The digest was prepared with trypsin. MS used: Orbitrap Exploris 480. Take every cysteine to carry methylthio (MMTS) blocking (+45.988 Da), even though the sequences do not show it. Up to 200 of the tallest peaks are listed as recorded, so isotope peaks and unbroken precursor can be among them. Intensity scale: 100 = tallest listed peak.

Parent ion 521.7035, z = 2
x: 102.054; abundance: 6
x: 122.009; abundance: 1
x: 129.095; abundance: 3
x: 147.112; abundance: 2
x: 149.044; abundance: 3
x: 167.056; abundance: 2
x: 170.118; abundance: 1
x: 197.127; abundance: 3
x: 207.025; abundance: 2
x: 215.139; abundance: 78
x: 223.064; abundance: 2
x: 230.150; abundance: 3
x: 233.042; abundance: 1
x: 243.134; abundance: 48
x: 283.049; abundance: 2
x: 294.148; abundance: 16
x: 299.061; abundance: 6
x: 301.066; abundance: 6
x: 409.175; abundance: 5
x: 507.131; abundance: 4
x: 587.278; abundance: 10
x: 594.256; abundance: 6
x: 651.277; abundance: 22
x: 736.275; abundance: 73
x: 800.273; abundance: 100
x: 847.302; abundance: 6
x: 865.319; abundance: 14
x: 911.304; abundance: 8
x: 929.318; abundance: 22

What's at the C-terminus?
Lysine (K).

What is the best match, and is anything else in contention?
LECGANDM(+15.99)K
Conf.: 99%

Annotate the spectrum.
imm E: 102.05
y1: 147.11
internal-CG: 207.03
a2: 215.14
y2-CH4SO: 230.15
b2: 243.13
y2: 294.15
y3: 409.18
y6-CH4SO: 587.28
y5: 594.26
y6: 651.28
y7-CH4SO: 736.28
y7: 800.27
y8-CH4SO: 865.32
y8-H2O: 911.30
y8: 929.32

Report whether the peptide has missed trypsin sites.
No missed cleavages.

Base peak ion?
The peak at m/z 800.273 is y7: the last 7 residues (CGANDMK), charge 1+.

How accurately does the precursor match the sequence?
We calculate m/z 521.7037, so the error is -0.5 ppm.

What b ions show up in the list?
b2.